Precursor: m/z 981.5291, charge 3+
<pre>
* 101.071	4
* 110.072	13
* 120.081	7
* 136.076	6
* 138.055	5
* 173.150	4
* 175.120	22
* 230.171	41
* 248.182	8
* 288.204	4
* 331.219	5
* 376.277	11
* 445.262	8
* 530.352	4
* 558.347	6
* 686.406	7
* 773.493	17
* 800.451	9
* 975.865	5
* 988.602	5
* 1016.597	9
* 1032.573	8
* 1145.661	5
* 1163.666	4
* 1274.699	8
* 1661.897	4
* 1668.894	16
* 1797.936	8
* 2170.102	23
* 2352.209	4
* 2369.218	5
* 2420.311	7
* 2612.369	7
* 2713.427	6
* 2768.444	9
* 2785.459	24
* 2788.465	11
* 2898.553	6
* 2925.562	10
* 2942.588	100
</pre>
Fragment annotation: 101.071 immonium Q; 175.120 y1; 230.171 intact tag; 288.204 y2; 331.219 b1; 445.262 b2; 530.352 a3; 558.347 b3; 686.406 b4; 773.493 y7; 800.451 b5; 975.865 p-NH3^3; 1032.573 y10; 1145.661 y11; 1274.699 y12; 1668.894 b12; 1797.936 b13; 2170.102 b17; 2352.209 b19-H2O; 2612.369 y23; 2942.588 p
First choice: [TMT6plex]-TNIQNLNQLREDELGSDISALTLR
ID confidence: probable
Also possible: nothing close
Modified residues: a TMT 6/10/11-plex tag on the N-terminus
Precursor error: -0.6 ppm
Bonds covered: 11 of 23
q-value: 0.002
From protein: A-kinase anchor protein 9 (AKAP9, Q99996)
Protein's organism: Homo sapiens
Measured neutral mass: 2941.565 Da
Order taken from the database: L6-D12, G15-D17, I18-T22

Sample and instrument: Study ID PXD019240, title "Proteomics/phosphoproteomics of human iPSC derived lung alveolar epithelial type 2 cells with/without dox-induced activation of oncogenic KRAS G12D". The sample comes from Homo sapiens. The sample: strain: iPSC line with NKX2-1 GFP and SFTPC tdTomato reporters; material: iPSC-derived alveolar epithelial type 2 cells; genotype: doxycycline-inducible KRAS G12D in AAVS1; extract: whole proteome; tmt mix: doxycycline vs vehicle. The protease used was trypsin. Instrument: Q Exactive HF-X. These are deconvoluted peaks, so an ion of higher charge, the precursor included, can appear at its 1+ m/z.